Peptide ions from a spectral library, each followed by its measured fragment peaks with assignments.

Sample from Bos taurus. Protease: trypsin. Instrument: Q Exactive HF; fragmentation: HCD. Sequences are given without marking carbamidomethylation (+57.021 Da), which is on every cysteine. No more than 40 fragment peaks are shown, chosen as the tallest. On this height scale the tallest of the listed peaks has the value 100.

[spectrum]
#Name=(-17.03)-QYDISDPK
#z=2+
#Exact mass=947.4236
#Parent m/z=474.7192
mass,rel_int,Ion
110.071,11.0,
115.086,13.0,
120.081,23.7,
129.102,99.8,y1-H2O
130.085,11.8,y1-NH3
136.075,13.1,imm. Y
147.113,31.0,y1
159.077,13.9,
175.119,31.2,
187.109,11.2,
201.087,15.6,
201.123,21.7,
217.134,64.3,
226.155,15.1,y2-H2O
227.499,10.4,
228.173,10.0,
241.660,28.9,
244.166,100.0,y2
245.130,50.4,
247.108,34.0,a2
258.110,12.0,
260.198,22.5,
262.156,12.3,
275.104,9.4,b2
288.204,29.7,
329.145,30.1,
371.232,16.7,
376.168,16.7,
388.254,13.5,
401.220,18.9,
446.223,20.9,y4
499.288,12.8,
506.272,12.8,
517.297,29.7,
532.260,9.6,
588.334,55.6,
659.368,17.5,
716.392,39.7,
817.437,16.7,
818.458,16.4,
Probability: 99%